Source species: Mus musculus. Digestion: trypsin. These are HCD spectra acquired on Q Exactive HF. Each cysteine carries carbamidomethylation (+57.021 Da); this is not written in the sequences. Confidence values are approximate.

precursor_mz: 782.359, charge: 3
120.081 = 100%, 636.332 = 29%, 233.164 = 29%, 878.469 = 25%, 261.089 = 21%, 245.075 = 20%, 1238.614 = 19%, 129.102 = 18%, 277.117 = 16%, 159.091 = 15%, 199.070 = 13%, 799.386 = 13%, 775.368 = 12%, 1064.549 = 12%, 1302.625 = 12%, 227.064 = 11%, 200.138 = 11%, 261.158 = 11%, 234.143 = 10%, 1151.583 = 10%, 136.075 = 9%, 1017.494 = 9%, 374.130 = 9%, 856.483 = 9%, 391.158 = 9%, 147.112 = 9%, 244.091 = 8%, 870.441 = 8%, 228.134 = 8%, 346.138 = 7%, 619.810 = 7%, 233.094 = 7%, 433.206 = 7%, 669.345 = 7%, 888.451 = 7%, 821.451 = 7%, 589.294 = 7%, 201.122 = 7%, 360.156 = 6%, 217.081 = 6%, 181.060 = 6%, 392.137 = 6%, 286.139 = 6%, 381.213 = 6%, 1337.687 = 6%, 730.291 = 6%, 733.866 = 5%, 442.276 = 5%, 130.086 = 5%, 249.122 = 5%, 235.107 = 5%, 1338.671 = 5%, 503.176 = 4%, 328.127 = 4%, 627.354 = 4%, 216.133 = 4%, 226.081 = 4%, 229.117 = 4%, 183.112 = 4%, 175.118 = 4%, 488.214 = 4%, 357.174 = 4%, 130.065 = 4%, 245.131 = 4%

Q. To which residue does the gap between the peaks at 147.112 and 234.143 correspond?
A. That is a gap of 87.031, so it matches serine (S) (residue mass 87.032).

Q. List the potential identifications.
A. EDFENIMEVSSWGGKPSAFSK - high

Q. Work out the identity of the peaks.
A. {"F immonium": 120.08, "y1-H2O": 129.10, "y1-NH3": 130.09, "y1": 147.11, "W immonium": 159.09, "internal-NI-CO": 200.14, "internal-EV-CO": 201.12, "y2-H2O": 216.13, "a2": 217.08, "internal-EN-H2O": 226.08, "b2-H2O": 227.06, "internal-NI": 228.13, "internal-EV": 229.12, "internal-ME-CO": 233.09, "y2": 234.14, "internal-FS": 235.11, "internal-EN": 244.09, "b2": 245.08, "internal-IM": 245.13, "internal-FE-CO": 249.12, "internal-ME": 261.09, "internal-FE": 277.12, "internal-ENI": 357.17, "internal-MEV": 360.16, "b3-H2O": 374.13, "y3": 381.21, "internal-FEN": 391.16, "internal-ENIM": 488.21, "b4-H2O": 503.18, "y12++": 619.81, "y6": 636.33, "y13++": 669.35, "y14++": 733.87, "y15++": 799.39, "y8": 821.45, "y9": 878.47, "y10": 1064.55, "y11": 1151.58, "y12": 1238.61, "y13": 1337.69}
Likely also present: FLGDIEIWNQAEK (2+), giving b2 261.16, b4 433.21, y5 589.29, y6 775.37, y7 888.45, y8 1017.49, y11 1302.63